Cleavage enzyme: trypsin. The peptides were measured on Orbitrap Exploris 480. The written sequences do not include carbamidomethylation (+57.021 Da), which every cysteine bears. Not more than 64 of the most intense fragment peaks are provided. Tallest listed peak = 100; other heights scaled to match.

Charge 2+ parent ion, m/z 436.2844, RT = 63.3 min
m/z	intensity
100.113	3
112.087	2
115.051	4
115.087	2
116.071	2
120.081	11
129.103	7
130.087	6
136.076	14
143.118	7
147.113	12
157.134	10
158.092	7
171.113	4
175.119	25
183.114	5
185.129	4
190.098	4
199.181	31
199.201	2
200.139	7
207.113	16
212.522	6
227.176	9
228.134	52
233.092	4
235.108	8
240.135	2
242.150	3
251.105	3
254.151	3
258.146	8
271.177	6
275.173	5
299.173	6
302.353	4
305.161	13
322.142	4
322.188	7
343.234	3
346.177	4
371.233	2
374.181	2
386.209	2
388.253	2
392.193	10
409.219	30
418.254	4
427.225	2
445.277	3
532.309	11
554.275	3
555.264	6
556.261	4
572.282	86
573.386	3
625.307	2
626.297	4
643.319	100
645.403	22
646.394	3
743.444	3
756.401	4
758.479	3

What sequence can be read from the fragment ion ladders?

The precursor ion (m/z 436.2844, charge 2+) has a neutral mass of 870.554 Da.

The y series goes from the C-terminus, and its starting value is water plus a proton (19.018):
y1 147.113: +128.095 = K
y2 275.173: +128.060 = Q
y3 388.253: +113.080 = L/I
y4 445.277: +57.024 = G
y5 532.309: +87.032 = S
y7 758.479: +226.170 = tentatively L/I + L/I
From the last y ion up to MH+: 113.08 = L/I

Reading, N- to C-terminus: L(226.170 Da)SGLQK (unresolved stretches are given as masses). Read L as L or I.

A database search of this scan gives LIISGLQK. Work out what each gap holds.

- II: calculated 226.168, observed 226.170
Peptide mass: 870.554 Da (calculated).

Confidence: 99%
Ion assignments: 129.10 y1-18; 130.09 y1-17; 147.11 y1; 199.18 a2; 227.18 b2; 258.15 y2-17; 275.17 y2; 371.23 y3-17; 388.25 y3; 445.28 y4; 532.31 y5; 758.48 y7